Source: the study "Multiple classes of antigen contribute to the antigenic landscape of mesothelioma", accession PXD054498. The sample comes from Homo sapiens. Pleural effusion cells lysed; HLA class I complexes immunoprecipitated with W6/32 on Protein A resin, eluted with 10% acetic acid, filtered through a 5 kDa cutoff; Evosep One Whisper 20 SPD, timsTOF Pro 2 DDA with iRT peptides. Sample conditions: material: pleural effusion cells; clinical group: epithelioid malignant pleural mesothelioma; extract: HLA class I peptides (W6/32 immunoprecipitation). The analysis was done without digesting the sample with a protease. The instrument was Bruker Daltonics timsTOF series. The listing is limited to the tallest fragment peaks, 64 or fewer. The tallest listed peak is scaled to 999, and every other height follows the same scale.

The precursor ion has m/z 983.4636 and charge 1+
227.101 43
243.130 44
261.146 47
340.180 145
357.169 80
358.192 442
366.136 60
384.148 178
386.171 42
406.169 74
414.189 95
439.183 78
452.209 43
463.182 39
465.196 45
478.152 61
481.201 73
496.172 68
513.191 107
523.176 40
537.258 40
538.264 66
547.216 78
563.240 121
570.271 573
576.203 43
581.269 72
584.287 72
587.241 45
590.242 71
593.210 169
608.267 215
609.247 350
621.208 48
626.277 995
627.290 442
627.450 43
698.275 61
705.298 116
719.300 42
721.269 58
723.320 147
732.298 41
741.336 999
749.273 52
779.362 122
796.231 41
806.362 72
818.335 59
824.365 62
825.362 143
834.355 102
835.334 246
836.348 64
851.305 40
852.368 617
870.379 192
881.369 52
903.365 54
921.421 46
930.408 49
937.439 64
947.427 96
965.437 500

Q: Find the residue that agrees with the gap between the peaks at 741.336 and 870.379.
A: Gap: 129.043 | Match: glutamate (E) | Residue mass: 129.043

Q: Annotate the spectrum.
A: 261.146: y2+, 358.192: y3+, 570.271: y5+, 627.290: y6+, 741.336: y7+, 870.379: y8+, 243.130: b2+, 357.169: b3+, 414.189: b4+, 626.277: b6+, 723.320: b7+, 852.368: b8+, 340.180: y3-H2O+, 608.267: b6-H2O+, 609.247: b6-NH3+, 705.298: b7-H2O+, 834.355: b8-H2O+, 835.334: b8-NH3+, 824.365: a8+, 965.437: parent-H2O+, 227.101: internal PE, 384.148: internal NGPD, 439.183: internal PDPE, 836.348: b8-NH3+ M+1

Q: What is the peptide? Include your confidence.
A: LENGPDPEL
Chance of being right: 99%

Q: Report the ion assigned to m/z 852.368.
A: m/z 852.368, ion b8+, the first 8 residues (LENGPDPE), charge 1+.

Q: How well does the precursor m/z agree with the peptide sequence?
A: The error is -4.5 ppm, given a calculated m/z of 983.4680.

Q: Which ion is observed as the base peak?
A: m/z 741.336 is identified as y7+, representing the last 7 residues (NGPDPEL), charge 1+.

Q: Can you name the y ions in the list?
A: y2, y3, y5, y6, y7 and y8.